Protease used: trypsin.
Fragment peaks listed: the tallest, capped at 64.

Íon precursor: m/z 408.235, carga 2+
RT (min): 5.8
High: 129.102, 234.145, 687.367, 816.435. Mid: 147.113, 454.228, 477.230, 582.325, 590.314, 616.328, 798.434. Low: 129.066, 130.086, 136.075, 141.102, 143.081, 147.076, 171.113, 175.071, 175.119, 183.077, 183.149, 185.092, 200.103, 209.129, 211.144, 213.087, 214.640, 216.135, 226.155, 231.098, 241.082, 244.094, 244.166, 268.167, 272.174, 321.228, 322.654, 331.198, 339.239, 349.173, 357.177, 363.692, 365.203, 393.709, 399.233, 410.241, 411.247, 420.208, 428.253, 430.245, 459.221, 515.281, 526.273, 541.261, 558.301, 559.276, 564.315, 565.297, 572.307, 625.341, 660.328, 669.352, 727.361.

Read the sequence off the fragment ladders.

The precursor m/z of 408.235 at charge 2+ translates to a neutral mass of 814.455 Da.

y ions in order from the C-terminus, measured from water plus a proton (19.018):
y1 147.113: +128.095 = K
y2 234.145: +87.032 = S
y3 349.173: +115.028 = D
y4 420.208: +71.035 = A
y5 477.230: +57.022 = G
y6 590.314: +113.084 = L/I
y7 687.367: +97.053 = P
Final y -> MH+: 128.10 = K

From the N-terminus, the b series, with one proton (1.007) as its origin:
b2 226.155: +225.148 = a gap that fits K + P (order open)
b3 339.239: +113.084 = L/I
b 582.325: +243.086 = a gap that fits D + Q, or E + N, or G + W (order open)
b 669.352: +87.027 = S
Subtract the last b ion from the whole peptide (MH+, less water): 128.10 = K

Answer: the peptide is KPIGADSK, with calculated mass 814.455 Da. The mass differences alone cannot distinguish L from I.

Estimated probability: 99%
Labelled peaks: internal-GA 129.066; y1-H2O 129.102; y1-NH3 130.086; y1 147.113; internal-IG 171.113; internal-PI-CO 183.149; b2-NH3 209.129; internal-PI 211.144; y2-H2O 216.135; b2 226.155; y2 234.145; internal-GAD 244.094; internal-PIG 268.167; b3-H2O 321.228; b3 339.239; y3 349.173; internal-IGAD 357.177; precursor-H2O(2+) 399.233; y4 420.208; internal-PIGAD 454.228; y5-H2O 459.221; y5 477.230; internal-PIGADS 541.261; b6-H2O 564.315; b6-NH3 565.297; y6-H2O 572.307; b6 582.325; y6 590.314; b7 669.352; y7 687.367